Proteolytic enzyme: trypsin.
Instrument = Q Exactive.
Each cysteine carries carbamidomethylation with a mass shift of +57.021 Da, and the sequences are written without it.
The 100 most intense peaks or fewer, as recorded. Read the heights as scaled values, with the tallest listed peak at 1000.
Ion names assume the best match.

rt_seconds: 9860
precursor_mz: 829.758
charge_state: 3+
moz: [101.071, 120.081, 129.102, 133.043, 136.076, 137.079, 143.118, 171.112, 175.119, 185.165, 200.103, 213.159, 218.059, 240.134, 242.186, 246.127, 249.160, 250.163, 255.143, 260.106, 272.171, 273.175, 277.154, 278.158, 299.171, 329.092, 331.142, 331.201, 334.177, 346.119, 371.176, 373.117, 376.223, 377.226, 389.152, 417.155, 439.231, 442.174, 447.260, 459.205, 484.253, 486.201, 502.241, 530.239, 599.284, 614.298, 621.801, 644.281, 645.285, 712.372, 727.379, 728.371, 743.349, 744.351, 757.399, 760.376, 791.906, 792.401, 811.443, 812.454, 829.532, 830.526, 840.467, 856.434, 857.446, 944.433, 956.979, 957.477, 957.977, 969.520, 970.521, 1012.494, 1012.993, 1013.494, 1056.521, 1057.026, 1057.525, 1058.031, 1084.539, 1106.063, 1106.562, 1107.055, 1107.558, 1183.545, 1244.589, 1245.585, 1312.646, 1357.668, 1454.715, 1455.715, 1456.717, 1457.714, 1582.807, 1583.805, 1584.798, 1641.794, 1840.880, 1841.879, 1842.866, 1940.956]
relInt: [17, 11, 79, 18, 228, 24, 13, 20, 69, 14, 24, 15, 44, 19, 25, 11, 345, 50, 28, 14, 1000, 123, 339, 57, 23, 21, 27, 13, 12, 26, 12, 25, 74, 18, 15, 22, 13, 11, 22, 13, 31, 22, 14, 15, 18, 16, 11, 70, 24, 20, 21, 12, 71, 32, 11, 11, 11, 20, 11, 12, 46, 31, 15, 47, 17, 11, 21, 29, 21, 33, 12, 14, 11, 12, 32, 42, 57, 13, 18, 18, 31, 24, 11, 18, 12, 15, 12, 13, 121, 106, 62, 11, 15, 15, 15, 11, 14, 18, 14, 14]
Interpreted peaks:
m/z 175.119: y1 +R
m/z 272.171: y2 +P
m/z 484.253: y4 +PD
m/z 644.281: y5 +C
m/z 743.349: y6 +V
m/z 856.434: y7 +L
m/z 969.520: y8 +L
m/z 1084.539: y9 +D
m/z 1357.668: y11 +LC
m/z 1454.715: y12 +P
m/z 1582.807: y13 +K
m/z 791.906: y13^2
m/z 956.979: y16^2 +GCI
m/z 1056.521: y18^2 +AQ
m/z 1106.063: y19^2 +V
m/z 277.154: b2 +YL
m/z 376.223: b3 +V
m/z 447.260: b4 +A
m/z 255.143: y2-NH3
m/z 1012.494: y17-NH3^2
m/z 249.160: a2
m/z 143.118: internal VA-CO
m/z 171.112: internal VA
m/z 185.165: internal LV-CO
m/z 200.103: internal AQ
m/z 213.159: internal LV
m/z 218.059: internal GC
m/z 242.186: internal IK
m/z 260.106: internal VC
m/z 299.171: internal VAQ
m/z 331.142: internal GCI
m/z 346.119: internal QGC
m/z 371.176: internal PLC
m/z 373.117: internal CPD
m/z 389.152: internal LCD
m/z 417.155: internal AQGC
m/z 459.205: internal QGCI
m/z 486.201: internal PLCD
m/z 599.284: internal PLCDL
m/z 712.372: internal PLCDLL
m/z 101.071: imm(Q)
m/z 133.043: imm(C(cam))
m/z 136.076: imm(Y)
m/z 137.079: imm(Y) 13C
m/z 250.163: a2 13C
m/z 273.175: y2 13C
m/z 278.158: b2 13C
m/z 377.226: b3 13C
m/z 645.285: y5 13C
m/z 744.351: y6 13C
m/z 792.401: y13^2 13C
m/z 957.477: y16^2 13C
m/z 957.977: y16^2 13C2
m/z 970.521: y8 13C
m/z 1012.993: y17-NH3^2 13C
m/z 1013.494: y17-NH3^2 13C2
m/z 1057.026: y18^2 13C
m/z 1057.525: y18^2 13C2
m/z 1058.031: y18^2 13C3
m/z 1106.562: y19^2 13C
m/z 1107.055: y19^2 13C2
m/z 1107.558: y19^2 13C3
m/z 1455.715: y12 13C
m/z 1456.717: y12 13C2
m/z 1457.714: y12 13C3
m/z 1583.805: y13 13C
m/z 1584.798: y13 13C2
Best match: YLVAQGCIKPLCDLLVCPDPR [confident]
Chemical formula: C109H179N29O31S3
Monoisotopic mass: 2486.2484 Da
Intensity explained: 87%